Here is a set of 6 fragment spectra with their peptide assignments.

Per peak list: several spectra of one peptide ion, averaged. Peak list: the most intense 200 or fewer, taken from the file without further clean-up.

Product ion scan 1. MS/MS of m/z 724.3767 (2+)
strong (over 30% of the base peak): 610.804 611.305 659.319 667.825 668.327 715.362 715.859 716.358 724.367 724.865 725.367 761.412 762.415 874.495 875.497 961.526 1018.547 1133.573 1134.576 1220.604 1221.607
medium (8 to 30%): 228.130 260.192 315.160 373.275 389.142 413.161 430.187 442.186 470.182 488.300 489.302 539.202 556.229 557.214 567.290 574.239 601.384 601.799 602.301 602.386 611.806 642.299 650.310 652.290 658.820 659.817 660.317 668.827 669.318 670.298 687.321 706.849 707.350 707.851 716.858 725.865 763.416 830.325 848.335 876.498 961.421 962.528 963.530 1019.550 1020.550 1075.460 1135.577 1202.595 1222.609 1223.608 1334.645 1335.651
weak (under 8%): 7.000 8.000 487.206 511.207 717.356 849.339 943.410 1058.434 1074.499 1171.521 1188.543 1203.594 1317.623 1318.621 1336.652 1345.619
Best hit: INSN(deam)GSIC(cam)LDILK - 0.99
Calculated mass: 1446.7388 Da; Explained intensity: 92%; Order taken from the database: L12-K13
Peaks accounted for: y2 260.192, y3 373.275, y4 488.300, y5 601.384, y6 761.412, y7 874.495, y8 961.526, y9 1018.547, y10 1133.573, y10++ 567.290, y11 1220.604, y11++ 610.804, y12 1334.645, y12++ 667.825, b2 228.130, b3 315.160, b4 430.187, b5 487.206, b6 574.239, b7 687.321, b10 1075.460, b11 1188.543, y11-H2O 1202.595, y11-H2O++ 601.799, y12-NH3 1317.623, y12-H2O++ 658.820, b4-NH3 413.161, b5-NH3 470.182, b6-H2O 556.229, b6-NH3 557.214, b7-H2O 669.318, b7-NH3 670.298, b8-NH3 830.325, b9-NH3 943.410, b10-NH3 1058.434, b11-NH3 1171.521, a7 659.319, prec-H2O++ 715.362, prec-NH3++ 715.859, prec++ 724.367, internal-C(cam)LD 389.142, y4 isotope 489.302, y11-H2O++ isotope 602.301, y5 isotope 602.386, y11++ isotope 611.305, y11++ 2nd isotope 611.806, a7 isotope 660.317, y12++ isotope 668.327, y12++ 2nd isotope 668.827, prec-NH3++ isotope 716.358, prec-NH3++ 2nd isotope 716.858, prec-NH3++ 3rd isotope 717.356, prec++ isotope 724.865, prec++ 2nd isotope 725.367, prec++ 3rd isotope 725.865, y6 isotope 762.415, y6 2nd isotope 763.416, y7 isotope 875.497, y7 2nd isotope 876.498, y8 isotope 962.528, y8 2nd isotope 963.530, y9 isotope 1019.550, y9 2nd isotope 1020.550, y10 isotope 1134.576, y10 2nd isotope 1135.577, y11-H2O isotope 1203.594, y11 isotope 1221.607, y11 2nd isotope 1222.609, y11 3rd isotope 1223.608, y12-NH3 isotope 1318.621, y12 isotope 1335.651, y12 2nd isotope 1336.652

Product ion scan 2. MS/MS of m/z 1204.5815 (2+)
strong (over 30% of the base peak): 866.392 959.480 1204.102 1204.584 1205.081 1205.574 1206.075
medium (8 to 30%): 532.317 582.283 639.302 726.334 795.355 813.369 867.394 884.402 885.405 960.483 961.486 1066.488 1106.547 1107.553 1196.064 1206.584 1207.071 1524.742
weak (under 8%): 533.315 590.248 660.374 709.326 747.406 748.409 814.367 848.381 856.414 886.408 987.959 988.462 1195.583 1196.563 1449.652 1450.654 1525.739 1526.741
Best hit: IYSAFGSSAPYSAFPDSQPFLR - 0.99
Calculated mass: 2407.1485 Da; Explained intensity: 46%; Order taken from the database: I1-Y2, S3-F5, P10-A13, P15-D16, P19-R22
Peaks accounted for: y4 532.317, y5 660.374, y6 747.406, y8 959.480, y9 1106.547, y13 1524.742, y20++ 1066.488, b5 582.283, b6 639.302, b7 726.334, b8 813.369, b9 884.402, b14 1449.652, b8-H2O 795.355, b9-H2O 866.392, a9 856.414, prec-NH3++ 1196.064, y4 isotope 533.315, y6 isotope 748.409, b8 isotope 814.367, b9-H2O isotope 867.394, b9 isotope 885.405, b9 2nd isotope 886.408, y8 isotope 960.483, y8 2nd isotope 961.486, y9 isotope 1107.553, prec-NH3++ isotope 1196.563, b14 isotope 1450.654, y13 isotope 1525.739, y13 2nd isotope 1526.741

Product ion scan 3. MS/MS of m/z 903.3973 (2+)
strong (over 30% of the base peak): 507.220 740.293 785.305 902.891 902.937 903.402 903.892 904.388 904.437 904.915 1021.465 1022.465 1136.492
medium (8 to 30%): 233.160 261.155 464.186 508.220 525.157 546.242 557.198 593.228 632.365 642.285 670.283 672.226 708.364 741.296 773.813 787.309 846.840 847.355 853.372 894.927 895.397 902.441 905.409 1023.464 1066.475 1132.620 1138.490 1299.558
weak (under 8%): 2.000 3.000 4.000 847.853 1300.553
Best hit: IFMDYDPALFEEC(cam)R - 0.99
Calculated mass: 1804.7800 Da; Explained intensity: 52%; Order taken from the database: M3-D4, P7-A8, E12-R14
Peaks accounted for: y3 464.186, y4 593.228, y5 740.293, y6 853.372, y8 1021.465, y9 1136.492, y10 1299.558, y13++ 846.840, b2 261.155, b4 507.220, b5 670.283, b6 785.305, b9 1066.475, a2 233.160, a5 642.285, internal-MDYD 525.157, internal-FMDY 557.198, b4 isotope 508.220, y5 isotope 741.296, y13++ isotope 847.355, y13++ 2nd isotope 847.853, y8 isotope 1022.465, y8 2nd isotope 1023.464, y10 isotope 1300.553

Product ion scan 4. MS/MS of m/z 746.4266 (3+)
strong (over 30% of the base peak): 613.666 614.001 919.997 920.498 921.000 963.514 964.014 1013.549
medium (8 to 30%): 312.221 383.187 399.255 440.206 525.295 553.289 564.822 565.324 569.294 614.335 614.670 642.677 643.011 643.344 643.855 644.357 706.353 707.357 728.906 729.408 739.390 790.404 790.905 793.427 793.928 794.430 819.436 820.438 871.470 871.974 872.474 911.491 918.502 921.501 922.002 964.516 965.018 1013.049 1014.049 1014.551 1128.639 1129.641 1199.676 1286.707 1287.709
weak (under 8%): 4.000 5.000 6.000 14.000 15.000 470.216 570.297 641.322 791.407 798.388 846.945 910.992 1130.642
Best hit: IVVSPGVEGISAPLVLHGHDLK - 0.99
Calculated mass: 2236.2580 Da; Explained intensity: 82%; Order taken from the database: I1-V2, G6-V7, G9-I10, P13-L14, G18-K22
Peaks accounted for: y5 569.294, y6 706.353, y7 819.436, y8 918.502, y10 1128.639, y10++ 564.822, y11 1199.676, y12 1286.707, y12++ 643.855, y14++ 728.906, y15++ 793.427, y17++ 871.470, y18++ 919.997, y19++ 963.514, y19+++ 642.677, y20++ 1013.049, b3 312.221, b4 399.255, y18-H2O++ 910.992, internal-PGVE 383.187, internal-PGVEG 440.206, internal-PGVEGI 553.289, y10++ isotope 565.324, y5 isotope 570.297, y19+++ isotope 643.011, y19+++ 2nd isotope 643.344, y12++ isotope 644.357, y6 isotope 707.357, y14++ isotope 729.408, y15++ isotope 793.928, y15++ 2nd isotope 794.430, y7 isotope 820.438, y17++ isotope 871.974, y17++ 2nd isotope 872.474, y18-H2O++ isotope 911.491, y18++ isotope 920.498, y18++ 2nd isotope 921.000, y18++ 3rd isotope 921.501, y19++ isotope 964.014, y19++ 2nd isotope 964.516, y19++ 3rd isotope 965.018, y20++ isotope 1013.549, y20++ 2nd isotope 1014.049, y20++ 3rd isotope 1014.551, y10 isotope 1129.641, y10 2nd isotope 1130.642, y12 isotope 1287.709

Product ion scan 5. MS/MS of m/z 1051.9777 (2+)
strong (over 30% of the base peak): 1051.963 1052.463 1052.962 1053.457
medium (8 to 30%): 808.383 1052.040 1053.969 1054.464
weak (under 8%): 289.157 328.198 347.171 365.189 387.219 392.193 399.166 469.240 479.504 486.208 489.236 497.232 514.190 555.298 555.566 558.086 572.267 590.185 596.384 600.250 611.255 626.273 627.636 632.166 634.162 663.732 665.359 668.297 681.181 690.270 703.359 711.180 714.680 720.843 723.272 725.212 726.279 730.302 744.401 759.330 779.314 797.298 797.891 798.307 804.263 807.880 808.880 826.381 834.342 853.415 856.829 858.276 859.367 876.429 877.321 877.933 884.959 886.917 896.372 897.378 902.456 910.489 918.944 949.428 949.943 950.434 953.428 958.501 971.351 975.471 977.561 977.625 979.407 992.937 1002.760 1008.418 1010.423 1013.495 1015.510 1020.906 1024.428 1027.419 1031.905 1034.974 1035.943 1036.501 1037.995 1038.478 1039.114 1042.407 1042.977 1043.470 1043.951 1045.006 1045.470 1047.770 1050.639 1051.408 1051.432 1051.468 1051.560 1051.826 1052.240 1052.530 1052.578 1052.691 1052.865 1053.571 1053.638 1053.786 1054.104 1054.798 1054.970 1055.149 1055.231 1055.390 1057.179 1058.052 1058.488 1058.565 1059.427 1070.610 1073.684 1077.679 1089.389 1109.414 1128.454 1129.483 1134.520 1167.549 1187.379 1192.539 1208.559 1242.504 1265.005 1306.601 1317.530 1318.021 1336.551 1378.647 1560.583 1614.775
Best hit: HNLDDMAVMTGGEVISEER - 0.90
Calculated mass: 2101.9409 Da; Explained intensity: 38%; Order taken from the database: H1-L3, D4-M6, E13-R19
Peaks accounted for: y9 975.471, y12 1306.601, b3 365.189, b6 726.279, b7 797.298, b8 896.372, b9 1027.419, b10 1128.454, b12 1242.504, y10-H2O 1058.488, b3-H2O 347.171, b7-H2O 779.314, prec-H2O++ 1042.977, prec++ 1051.963, b8 isotope 897.378, prec-H2O++ isotope 1043.470, prec++ isotope 1052.463

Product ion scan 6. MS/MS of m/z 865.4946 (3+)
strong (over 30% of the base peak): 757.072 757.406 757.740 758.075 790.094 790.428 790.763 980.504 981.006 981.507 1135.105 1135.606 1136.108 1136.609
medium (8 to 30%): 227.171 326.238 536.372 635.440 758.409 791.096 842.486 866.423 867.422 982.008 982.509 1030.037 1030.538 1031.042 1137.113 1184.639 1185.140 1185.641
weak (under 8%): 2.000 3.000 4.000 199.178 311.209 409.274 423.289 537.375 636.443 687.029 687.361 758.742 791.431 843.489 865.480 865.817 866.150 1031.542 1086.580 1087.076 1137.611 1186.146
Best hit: IIVPIVPGDYSDLELKPTGVLEVK - 0.90
Calculated mass: 2593.4619 Da; Explained intensity: 93%; Order taken from the database: P7-K16, P17-K24
Peaks accounted for: y8 842.486, y18++ 980.504, y19++ 1030.037, y20++ 1086.580, y21++ 1135.105, y21+++ 757.072, y22++ 1184.639, y22+++ 790.094, b2 227.171, b3 326.238, b4 423.289, b5 536.372, b6 635.440, a2 199.178, prec+++ 865.480, internal-VPIV 409.274, b5 isotope 537.375, b6 isotope 636.443, y21+++ isotope 757.406, y21+++ 2nd isotope 757.740, y21+++ 3rd isotope 758.075, y22+++ isotope 790.428, y22+++ 2nd isotope 790.763, y22+++ 3rd isotope 791.096, y8 isotope 843.489, prec+++ isotope 865.817, prec+++ 2nd isotope 866.150, y18++ isotope 981.006, y18++ 2nd isotope 981.507, y18++ 3rd isotope 982.008, y19++ isotope 1030.538, y19++ 2nd isotope 1031.042, y19++ 3rd isotope 1031.542, y20++ isotope 1087.076, y21++ isotope 1135.606, y21++ 2nd isotope 1136.108, y21++ 3rd isotope 1136.609, y22++ isotope 1185.140, y22++ 2nd isotope 1185.641, y22++ 3rd isotope 1186.146

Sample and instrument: Derived from Zea mays. The fragmentation method was CID.